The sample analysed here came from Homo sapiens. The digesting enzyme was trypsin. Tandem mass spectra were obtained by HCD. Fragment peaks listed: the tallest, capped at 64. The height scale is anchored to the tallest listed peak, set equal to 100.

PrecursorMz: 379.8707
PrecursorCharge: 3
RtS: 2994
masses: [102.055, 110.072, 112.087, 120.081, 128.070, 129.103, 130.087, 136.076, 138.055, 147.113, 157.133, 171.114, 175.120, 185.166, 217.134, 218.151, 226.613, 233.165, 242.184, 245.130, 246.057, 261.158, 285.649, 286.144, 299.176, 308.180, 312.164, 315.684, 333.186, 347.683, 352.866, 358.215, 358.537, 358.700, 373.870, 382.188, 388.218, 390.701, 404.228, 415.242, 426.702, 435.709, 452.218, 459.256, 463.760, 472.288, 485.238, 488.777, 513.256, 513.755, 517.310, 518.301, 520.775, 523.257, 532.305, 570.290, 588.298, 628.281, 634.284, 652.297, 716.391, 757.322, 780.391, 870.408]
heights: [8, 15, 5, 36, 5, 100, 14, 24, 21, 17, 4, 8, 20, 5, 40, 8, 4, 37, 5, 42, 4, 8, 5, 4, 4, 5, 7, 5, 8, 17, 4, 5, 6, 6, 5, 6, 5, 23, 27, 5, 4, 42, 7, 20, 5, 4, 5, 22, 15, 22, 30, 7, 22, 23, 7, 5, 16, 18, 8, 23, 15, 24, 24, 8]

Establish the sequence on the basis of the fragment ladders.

The precursor sits at m/z 379.8707 with charge 3+, so the neutral mass is 1136.590 Da.

y series read C-terminus first; origin at water plus a proton (19.018):
y1 147.113: +128.095 = K
y2 218.151: +71.038 = A
y4 452.218: +234.067 = tentatively M(+15.99) + S, order unknown
y5 523.257: +71.039 = A
y6 652.297: +129.040 = E
y7 780.391: +128.094 = K
Last y ion to whole peptide (MH+): 357.21 = an open gap

b fragments, read from the N-terminus, starting with one proton (1.007):
b2 245.130: +244.123 = tentatively F + P, or L/I + M, order unknown
b3 358.215: +113.085 = L/I

From these steps alone: <gap 244.123>LKEA<gap 234.067>AK. I and L are not distinguished.

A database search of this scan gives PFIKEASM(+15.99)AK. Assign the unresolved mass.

244.123 Da is PF, whose residues add up to 244.121.
234.067 Da is SM(+15.99), whose residues add up to 234.067.
Calculated mass 1136.590 Da; observed 1136.590 Da.

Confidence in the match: secure
Assignments: 102.055 is imm(E); 120.081 is imm(F); 129.103 is y1-H2O; 130.087 is y1-NH3; 147.113 is y1; 217.134 is a2; 218.151 is y2; 226.613 is y4²⁺; 245.130 is b2; 299.176 is b5-H2O²⁺; 308.180 is b5²⁺; 358.215 is b3; 358.537 is precursor-CH4SO³⁺; 358.700 is y7-CH4SO²⁺; 373.870 is precursor-H2O³⁺; 382.188 is y7-NH3²⁺; 388.218 is y4-CH4SO; 390.701 is y7²⁺; 452.218 is y4; 459.256 is y5-CH4SO; 488.777 is y9-CH4SO²⁺; 518.301 is internal FIKE; 520.775 is y9²⁺; 523.257 is y5; 588.298 is y6-CH4SO; 634.284 is y6-H2O; 652.297 is y6; 716.391 is y7-CH4SO; 780.391 is y7